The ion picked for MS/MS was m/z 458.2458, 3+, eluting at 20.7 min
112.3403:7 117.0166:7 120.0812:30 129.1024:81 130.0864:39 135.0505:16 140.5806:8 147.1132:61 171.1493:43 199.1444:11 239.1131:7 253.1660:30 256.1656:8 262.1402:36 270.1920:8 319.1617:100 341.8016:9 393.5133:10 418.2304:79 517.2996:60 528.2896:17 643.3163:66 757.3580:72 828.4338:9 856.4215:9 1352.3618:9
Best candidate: LRSNGDNVVVGDK [almost certain]
Chemical formula: C56H97N19O21; Calculated mass: 1371.7106 Da; Error: +3.6 ppm; Share of listed intensity explained: 88%; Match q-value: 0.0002; From protein: Inositol 1,4,5-trisphosphate-gated calcium channel ITPR3 (Itpr3, P70227); Position in protein: 170-182
Labelled peaks: y1-18 (129.1024), y1-17 (130.0864), y1 (147.1132), internal VV-28 (171.1493), internal VV (199.1444), b2-17 (253.1660), internal VVG (256.1656), y2 (262.1402), b2 (270.1920), y3 (319.1617), y4 (418.2304), y5 (517.2996), b5 (528.2896), b6 (643.3163), b7 (757.3580), a8 (828.4338), b8 (856.4215)

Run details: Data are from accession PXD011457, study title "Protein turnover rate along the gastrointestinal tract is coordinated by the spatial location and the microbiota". This one is from Mus musculus. Conditions of this sample: fraction: SAX fraction pH 11. The digest was prepared with trypsin. Fragmentation was done with HCD.